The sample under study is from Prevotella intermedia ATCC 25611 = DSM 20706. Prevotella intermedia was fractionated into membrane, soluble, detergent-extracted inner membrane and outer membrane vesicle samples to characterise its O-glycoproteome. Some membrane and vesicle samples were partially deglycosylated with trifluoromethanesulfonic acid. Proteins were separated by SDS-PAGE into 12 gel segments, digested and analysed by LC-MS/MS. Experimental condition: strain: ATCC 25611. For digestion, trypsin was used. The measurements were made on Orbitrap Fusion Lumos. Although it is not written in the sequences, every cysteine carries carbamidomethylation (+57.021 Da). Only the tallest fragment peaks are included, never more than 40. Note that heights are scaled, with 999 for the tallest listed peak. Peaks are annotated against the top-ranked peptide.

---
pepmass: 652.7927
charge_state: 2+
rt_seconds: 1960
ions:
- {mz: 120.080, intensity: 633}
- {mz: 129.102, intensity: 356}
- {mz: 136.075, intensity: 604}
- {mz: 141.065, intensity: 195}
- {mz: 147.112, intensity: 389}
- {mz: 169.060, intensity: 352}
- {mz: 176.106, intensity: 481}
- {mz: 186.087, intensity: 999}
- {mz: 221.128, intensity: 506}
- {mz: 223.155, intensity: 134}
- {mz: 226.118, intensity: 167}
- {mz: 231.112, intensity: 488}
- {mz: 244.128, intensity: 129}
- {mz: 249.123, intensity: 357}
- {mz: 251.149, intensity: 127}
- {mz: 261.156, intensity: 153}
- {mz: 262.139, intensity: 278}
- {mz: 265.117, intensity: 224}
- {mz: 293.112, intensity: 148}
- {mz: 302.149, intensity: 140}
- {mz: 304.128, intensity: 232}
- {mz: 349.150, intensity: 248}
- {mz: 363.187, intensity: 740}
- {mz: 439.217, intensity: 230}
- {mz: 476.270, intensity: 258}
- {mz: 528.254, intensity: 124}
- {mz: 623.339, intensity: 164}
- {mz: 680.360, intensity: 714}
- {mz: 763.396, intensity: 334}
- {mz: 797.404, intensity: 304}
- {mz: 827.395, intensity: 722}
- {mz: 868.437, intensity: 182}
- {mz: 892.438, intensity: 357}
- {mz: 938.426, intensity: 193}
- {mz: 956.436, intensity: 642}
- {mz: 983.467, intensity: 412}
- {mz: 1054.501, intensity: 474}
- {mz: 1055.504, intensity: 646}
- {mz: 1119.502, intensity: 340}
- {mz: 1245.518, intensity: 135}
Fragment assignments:
147.112	y1
262.139	y2
363.187	y3
476.270	y4
623.339	y5
680.360	y6
827.395	y7
956.436	y8
1119.502	y9
186.087	b2
349.150	b3
129.102	y1-H2O
244.128	y2-H2O
763.396	y7-CH4SO
892.438	y8-CH4SO
938.426	y8-H2O
1055.504	y9-CH4SO
169.060	b2-NH3
265.117	YE-CO internal
293.112	YE internal
120.080	Imm-F
136.075	Imm-Y
ID: ANYEM(ox)GFITDK (confidence 99%)
Molecular formula: C57H85N13O20S
Calculated monoisotopic mass: 1303.5755 Da
Precursor mass error: -3.5 ppm
Intensity explained: 66%
Bonds covered: 9 of 10
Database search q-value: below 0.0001
Neutral mass: 1303.571 Da
Stretches of unproven order: A1-N2
Further peaks fit a co-eluting peptide: FTADASASIYEK (2+), giving b2 249.123, y3 439.217, y7 797.404, y8 868.437, y9 983.467, y10 1054.501